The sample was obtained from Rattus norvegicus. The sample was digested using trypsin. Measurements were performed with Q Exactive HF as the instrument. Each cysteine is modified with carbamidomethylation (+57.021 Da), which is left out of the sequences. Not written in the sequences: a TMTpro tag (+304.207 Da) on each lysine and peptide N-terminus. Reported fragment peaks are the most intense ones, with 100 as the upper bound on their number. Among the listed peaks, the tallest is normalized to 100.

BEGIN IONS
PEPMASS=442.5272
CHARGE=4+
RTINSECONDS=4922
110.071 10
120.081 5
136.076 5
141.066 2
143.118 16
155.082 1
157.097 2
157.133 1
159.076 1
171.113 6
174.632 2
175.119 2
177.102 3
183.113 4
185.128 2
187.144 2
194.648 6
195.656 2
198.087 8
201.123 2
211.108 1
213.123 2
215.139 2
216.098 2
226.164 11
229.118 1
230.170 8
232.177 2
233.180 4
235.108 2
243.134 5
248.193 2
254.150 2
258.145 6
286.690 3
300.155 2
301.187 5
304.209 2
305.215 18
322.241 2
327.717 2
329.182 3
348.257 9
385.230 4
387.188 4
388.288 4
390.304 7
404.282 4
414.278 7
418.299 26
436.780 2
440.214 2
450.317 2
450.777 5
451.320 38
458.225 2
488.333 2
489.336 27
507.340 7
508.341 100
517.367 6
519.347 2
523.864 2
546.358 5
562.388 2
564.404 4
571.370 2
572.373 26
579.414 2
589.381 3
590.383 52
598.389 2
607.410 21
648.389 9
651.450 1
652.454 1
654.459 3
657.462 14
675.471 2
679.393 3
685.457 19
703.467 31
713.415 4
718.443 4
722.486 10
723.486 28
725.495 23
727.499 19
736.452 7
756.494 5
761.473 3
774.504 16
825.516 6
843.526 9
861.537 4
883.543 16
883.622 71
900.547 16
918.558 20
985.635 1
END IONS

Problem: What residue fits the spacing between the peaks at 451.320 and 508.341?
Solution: The separation is 57.021, consistent with glycine (G) at residue mass 57.021.

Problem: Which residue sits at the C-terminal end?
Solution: K (lysine).

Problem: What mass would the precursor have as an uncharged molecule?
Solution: First m/z − 1.00728, then × 4: 1766.080 Da.

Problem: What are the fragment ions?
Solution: AS-H2O internal at 141.066 | GL-CO internal at 143.118 | VG internal at 157.097 | LA-CO internal at 157.133 | AS internal at 159.076 | GL internal at 171.113 | LA internal at 185.128 | TL-CO internal at 187.144 | ASG-H2O internal at 198.087 | EV-CO internal at 201.123 | EV-H2O internal at 211.108 | TL internal at 215.139 | ASG internal at 216.098 | y1(2+) at 226.164 | EV internal at 229.118 | LE internal at 243.134 | SGL internal at 258.145 | GLE internal at 300.155 | y3(2+) at 304.209 | whole tag at 305.215 | LASG internal at 329.182 | SGLE internal at 387.188 | a1 at 390.304 | b1 at 418.299 | y1 at 451.320 | b2 at 489.336 | y2 at 508.341 | a3 at 562.388 | b3-H2O at 572.373 | b3 at 590.383 | y3 at 607.410 | a4 at 675.471 | b4-H2O at 685.457 | b4 at 703.467 | y4-H2O at 718.443 | y4 at 736.452 | b5-H2O at 756.494 | b5 at 774.504 | b6-H2O at 843.526 | b6 at 861.537 | b7-H2O at 900.547 | b7 at 918.558

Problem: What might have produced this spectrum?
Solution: IATLASGLEVGK
Probability: 99%